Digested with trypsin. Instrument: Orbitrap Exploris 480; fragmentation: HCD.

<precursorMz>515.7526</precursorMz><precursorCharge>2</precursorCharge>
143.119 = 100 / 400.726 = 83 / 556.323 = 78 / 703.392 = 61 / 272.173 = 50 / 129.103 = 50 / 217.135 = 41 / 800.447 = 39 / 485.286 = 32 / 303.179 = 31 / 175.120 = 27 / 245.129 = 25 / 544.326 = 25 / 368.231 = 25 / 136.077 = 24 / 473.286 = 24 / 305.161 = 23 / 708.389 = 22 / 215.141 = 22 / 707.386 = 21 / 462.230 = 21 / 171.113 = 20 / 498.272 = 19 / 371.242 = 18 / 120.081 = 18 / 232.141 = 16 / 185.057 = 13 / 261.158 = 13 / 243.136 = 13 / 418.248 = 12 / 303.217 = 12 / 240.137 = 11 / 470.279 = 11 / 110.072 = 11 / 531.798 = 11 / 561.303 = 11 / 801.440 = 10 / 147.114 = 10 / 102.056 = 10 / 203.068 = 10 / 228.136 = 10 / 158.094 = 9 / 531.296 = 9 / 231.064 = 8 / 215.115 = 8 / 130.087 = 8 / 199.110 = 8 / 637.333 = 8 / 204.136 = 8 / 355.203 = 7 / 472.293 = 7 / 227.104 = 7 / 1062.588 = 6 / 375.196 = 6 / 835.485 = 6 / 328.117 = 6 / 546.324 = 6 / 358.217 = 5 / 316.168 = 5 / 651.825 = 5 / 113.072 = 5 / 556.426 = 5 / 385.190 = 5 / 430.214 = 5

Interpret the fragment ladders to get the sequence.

The precursor's neutral mass is 1029.491 Da, given m/z 515.7526 and charge 2+.

Reading the y ions from the C-terminus, with water plus a proton (19.018) as the start:
y1 175.120: +156.102 = R
y3 371.242: +196.122 = possibly P + V
y4 485.286: +114.044 = N
y5 556.323: +71.037 = A
y6 703.392: +147.069 = F
y7 800.447: +97.055 = P
From: last y ion; to: whole peptide (MH+); difference: 230.05 = possibly D + D

b ladder as read from the N-terminus, with a proton (1.007) as the base:
b2 231.064: +230.057 = possibly D + D
b3 328.117: +97.053 = P

Result: [230.057]PFAN[196.122]R, incomplete where a mass is shown.

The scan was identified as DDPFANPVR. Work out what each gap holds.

230.057 = DD (calculated 230.054)
196.122 = PV (calculated 196.121)
Peptide mass: 1029.488 Da (calculated).

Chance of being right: 0.99
Peaks accounted for: 175.120 -> y1; 371.242 -> y3; 485.286 -> y4; 556.323 -> y5; 703.392 -> y6; 800.447 -> y7; 400.726 -> y7 2+; 231.064 -> b2; 328.117 -> b3; 158.094 -> y1-NH3; 203.068 -> a2; 316.168 -> internal PFA; 430.214 -> internal PFAN; 120.081 -> immonium F